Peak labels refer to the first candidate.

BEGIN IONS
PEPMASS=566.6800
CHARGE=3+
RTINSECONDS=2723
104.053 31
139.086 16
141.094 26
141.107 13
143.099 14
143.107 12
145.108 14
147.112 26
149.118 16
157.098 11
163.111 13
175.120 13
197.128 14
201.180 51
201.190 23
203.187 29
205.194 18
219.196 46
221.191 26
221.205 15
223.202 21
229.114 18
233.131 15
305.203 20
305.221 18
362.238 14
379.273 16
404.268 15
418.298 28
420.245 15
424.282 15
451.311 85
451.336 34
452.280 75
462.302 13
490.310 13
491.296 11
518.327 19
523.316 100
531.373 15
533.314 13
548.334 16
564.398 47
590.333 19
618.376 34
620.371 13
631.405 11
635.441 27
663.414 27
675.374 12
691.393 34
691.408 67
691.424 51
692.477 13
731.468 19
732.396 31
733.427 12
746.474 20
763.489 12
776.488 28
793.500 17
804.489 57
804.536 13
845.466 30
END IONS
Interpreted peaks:
* 451.311 = y1 +K(+304.21)
* 564.398 = y2 +L
* 635.441 = y3 +A
* 763.489 = y4 +Q
* 452.280 = b1 +(+304.21)-F
* 523.316 = b2 +A
* 620.371 = b3 +P
* 691.408 = b4 +A
* 804.489 = b5 +I
* 746.474 = y4-NH3
* 424.282 = a1
* 663.414 = a4
* 104.053 = M immonium
Putative peptide: (+304.21)-FAPAIMQALK(+304.21)
Confidence: almost certain, 99%
PTMs: an iTRAQ 8-plex tag on the N-terminus and an iTRAQ 8-plex tag on K10
Monoisotopic mass: 1697.0160 Da
Precursor error: +1.3 ppm
Backbone bonds with an ion: 9 of 9
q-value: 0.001
From protein: Threonine synthase N-terminal domain-containing protein (THNSL1, A0ABI7YCG1)
Protein's organism: Felis catus
Measured neutral mass: 1697.018 Da
Residues the ladder does not order: none

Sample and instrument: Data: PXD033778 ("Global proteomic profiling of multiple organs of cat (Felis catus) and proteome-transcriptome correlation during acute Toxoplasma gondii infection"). Source organism: Felis catus. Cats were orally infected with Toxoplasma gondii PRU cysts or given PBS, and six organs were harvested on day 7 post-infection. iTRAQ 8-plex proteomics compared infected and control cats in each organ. Experimental condition: time: 7 days post-infection. Enzyme: trypsin. Recorded on TripleTOF 5600.